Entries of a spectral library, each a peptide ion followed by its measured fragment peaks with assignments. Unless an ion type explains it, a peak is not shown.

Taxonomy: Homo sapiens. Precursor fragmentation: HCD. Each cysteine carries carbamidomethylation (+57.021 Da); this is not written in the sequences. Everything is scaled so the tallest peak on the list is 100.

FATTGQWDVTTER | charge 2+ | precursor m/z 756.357
* mz 101.0713 intensity 10 = imm(Q)
* mz 120.0812 intensity 87 = imm(F)
* mz 158.0926 intensity 4 = y1-NH3
* mz 159.0768 intensity 7 = int(TG)
* mz 159.0908 intensity 4 = imm(W)
* mz 173.0925 intensity 9 = int(AT)
* mz 175.1210 intensity 33 = y1
* mz 185.0923 intensity 25 = int(TT-H2O)
* mz 191.1180 intensity 52 = a2
* mz 203.1022 intensity 18 = int(TT)
* mz 219.1127 intensity 62 = b2
* mz 287.1344 intensity 15 = y2-NH3
* mz 302.1496 intensity 16 = b3-H2O
* mz 304.1620 intensity 10 = y2
* mz 320.1621 intensity 14 = b3
* mz 388.1850 intensity 8 = y3-NH3
* mz 403.1982 intensity 11 = b4-H2O
* mz 405.2112 intensity 13 = y3
* mz 460.2225 intensity 7 = b5-H2O
* mz 506.2571 intensity 39 = y4
* mz 508.7431 intensity 7 = y8-H2O++
* mz 588.2729 intensity 8 = b6-H2O
* mz 605.3247 intensity 52 = y5
* mz 720.3527 intensity 60 = y6
* mz 906.4301 intensity 100 = y7
* mz 1034.4918 intensity 28 = y8
* mz 1074.4885 intensity 11 = y9-NH3
* mz 1091.5131 intensity 87 = y9
* mz 1175.5385 intensity 4 = y10-NH3
* mz 1192.5592 intensity 53 = y10
* mz 1293.6049 intensity 34 = y11
* mz 1364.6456 intensity 8 = y12
Match confidence: near certain, 99%

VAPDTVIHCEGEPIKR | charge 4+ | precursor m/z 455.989
* mz 102.0557 intensity 27 = imm(E)
* mz 110.0717 intensity 95 = imm(H)
* mz 143.1181 intensity 100 = a2
* mz 171.1131 intensity 43 = b2
* mz 175.1193 intensity 63 = y1
* mz 200.1400 intensity 25 = y3-NH3++
* mz 257.1798 intensity 38 = y4++
* mz 303.2137 intensity 23 = y2
* mz 314.1337 intensity 17 = int(PDT)
* mz 413.2004 intensity 13 = int(PDTV)
* mz 416.2997 intensity 14 = y3
* mz 494.7498 intensity 19 = y8++
* mz 513.3505 intensity 63 = y4
* mz 550.9482 intensity 13 = y14+++
* mz 563.2781 intensity 57 = y9++
* mz 619.8190 intensity 23 = y10++
* mz 699.4205 intensity 28 = y6
* mz 719.8759 intensity 13 = y12++
* mz 777.3941 intensity 25 = y13++
* mz 828.4571 intensity 21 = y7
* mz 988.4881 intensity 46 = y8
* mz 1125.5399 intensity 25 = y9
Match confidence: near certain, 99%

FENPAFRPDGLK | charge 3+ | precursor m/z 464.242
* mz 102.0557 intensity 6 = imm(E)
* mz 120.0813 intensity 100 = imm(F)
* mz 129.1027 intensity 17 = y1-H2O
* mz 130.0867 intensity 15 = y1-NH3
* mz 147.1132 intensity 22 = y1
* mz 249.1240 intensity 34 = a2
* mz 260.1976 intensity 5 = y2
* mz 277.1191 intensity 14 = b2
* mz 317.2191 intensity 11 = y3
* mz 414.2393 intensity 7 = y4-H2O
* mz 452.2564 intensity 3 = y8++
* mz 491.7775 intensity 3 = y9-H2O++
* mz 500.7834 intensity 42 = y9++
* mz 549.2932 intensity 6 = y10-NH3++
* mz 557.8057 intensity 12 = y10++
* mz 613.3210 intensity 6 = y11-H2O++
* mz 622.3278 intensity 5 = y11++
* mz 684.3480 intensity 7 = int(PAFRPD)
* mz 832.4690 intensity 9 = y7
* mz 903.5068 intensity 9 = y8
* mz 1000.5585 intensity 9 = y9
Match confidence: near certain, 99%

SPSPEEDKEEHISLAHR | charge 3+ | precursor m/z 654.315
* mz 110.0711 intensity 4 = imm(H)
* mz 157.0967 intensity 38 = a2
* mz 175.1182 intensity 21 = y1
* mz 185.0912 intensity 64 = b2
* mz 227.1017 intensity 8 = int(PE)
* mz 254.1128 intensity 8 = b3-H2O
* mz 272.1230 intensity 23 = b3
* mz 383.2144 intensity 6 = y3
* mz 471.1700 intensity 5 = int(PEED)
* mz 481.7648 intensity 6 = y8++
* mz 496.2960 intensity 5 = y4
* mz 563.9437 intensity 53 = y14+++
* mz 583.3294 intensity 67 = y5
* mz 592.9514 intensity 35 = y15+++
* mz 610.3323 intensity 10 = y10++
* mz 625.3079 intensity 7 = y16+++
* mz 625.6387 intensity 9 = y16+++ isotope
* mz 648.3052 intensity 12 = precursor-H2O+++
* mz 667.8378 intensity 8 = y11++
* mz 696.4150 intensity 29 = y6
* mz 732.3625 intensity 9 = y12++
* mz 796.8786 intensity 10 = y13++
* mz 833.4659 intensity 7 = y7
* mz 845.4100 intensity 100 = y14++
* mz 880.4228 intensity 7 = y15-NH3++
* mz 888.9207 intensity 52 = y15++
* mz 962.5306 intensity 6 = y8
Match confidence: near certain, 99%

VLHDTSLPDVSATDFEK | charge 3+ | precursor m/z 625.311
* mz 102.0555 intensity 10 = imm(E)
* mz 110.0717 intensity 63 = imm(H)
* mz 120.0811 intensity 40 = imm(F)
* mz 129.1025 intensity 48 = y1-H2O
* mz 130.0865 intensity 18 = y1-NH3
* mz 131.0815 intensity 10 = int(SA-CO)
* mz 147.1129 intensity 36 = y1
* mz 159.0763 intensity 13 = int(SA)
* mz 173.1284 intensity 16 = int(SL-CO)
* mz 185.0919 intensity 24 = int(PD-CO)
* mz 187.1068 intensity 9 = int(VS)
* mz 201.1235 intensity 17 = int(SL)
* mz 213.0870 intensity 100 = int(PD)
* mz 251.1504 intensity 9 = int(LH)
* mz 253.0931 intensity 21 = int(HD)
* mz 258.1434 intensity 16 = y2-H2O
* mz 276.1547 intensity 14 = y2
* mz 312.1537 intensity 13 = int(PDV)
* mz 350.2177 intensity 23 = b3
* mz 423.2232 intensity 29 = y3
* mz 465.2477 intensity 14 = b4
* mz 538.2449 intensity 14 = y4
* mz 554.7604 intensity 13 = y10++
* mz 566.2961 intensity 15 = b5
* mz 618.3223 intensity 9 = b12++
* mz 635.3154 intensity 33 = b6-H2O
* mz 639.2991 intensity 30 = y5
* mz 653.3265 intensity 32 = b6
* mz 710.3366 intensity 31 = y6
* mz 738.4188 intensity 9 = a7
* mz 748.3994 intensity 42 = b7-H2O
* mz 766.4160 intensity 32 = b7
* mz 779.3623 intensity 9 = y7-H2O
* mz 797.3677 intensity 73 = y7
* mz 896.4359 intensity 25 = y8
* mz 978.4904 intensity 20 = b9
* mz 1011.4624 intensity 25 = y9
* mz 1108.5206 intensity 11 = y10
Match confidence: near certain, 99%

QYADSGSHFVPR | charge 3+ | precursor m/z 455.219
* mz 110.0717 intensity 39 = imm(H)
* mz 120.0810 intensity 5 = imm(F)
* mz 136.0758 intensity 39 = imm(Y)
* mz 159.0769 intensity 5 = int(AD-CO)
* mz 175.1190 intensity 16 = y1
* mz 187.0712 intensity 7 = int(AD)
* mz 225.0986 intensity 5 = int(SH)
* mz 255.1452 intensity 16 = y2-NH3
* mz 264.1341 intensity 13 = a2
* mz 272.1718 intensity 43 = y2
* mz 274.1202 intensity 12 = b2-H2O
* mz 275.1013 intensity 9 = b2-NH3
* mz 285.1363 intensity 5 = int(HF)
* mz 328.1873 intensity 40 = y5++
* mz 345.1534 intensity 6 = b3-H2O
* mz 362.6989 intensity 5 = y6-H2O++
* mz 371.2403 intensity 36 = y3
* mz 371.7029 intensity 12 = y6++
* mz 400.2130 intensity 15 = y7++
* mz 414.6670 intensity 11 = b8-H2O++
* mz 434.7249 intensity 9 = y8-H2O++
* mz 443.7300 intensity 82 = y8++
* mz 449.2145 intensity 56 = precursor-H2O+++
* mz 460.1832 intensity 20 = b4-H2O
* mz 488.2056 intensity 5 = b9-H2O++
* mz 492.2384 intensity 14 = y9-H2O++
* mz 501.2438 intensity 55 = y9++
* mz 518.3091 intensity 100 = y4
* mz 527.7574 intensity 13 = y10-H2O++
* mz 536.7626 intensity 54 = y10++
* mz 604.2359 intensity 8 = b6-H2O
* mz 655.3669 intensity 25 = y5
* mz 691.2691 intensity 15 = b7-H2O
* mz 742.3981 intensity 8 = y6
* mz 799.4209 intensity 9 = y7
* mz 886.4521 intensity 9 = y8
* mz 1001.4822 intensity 5 = y9
Match confidence: near certain, 99%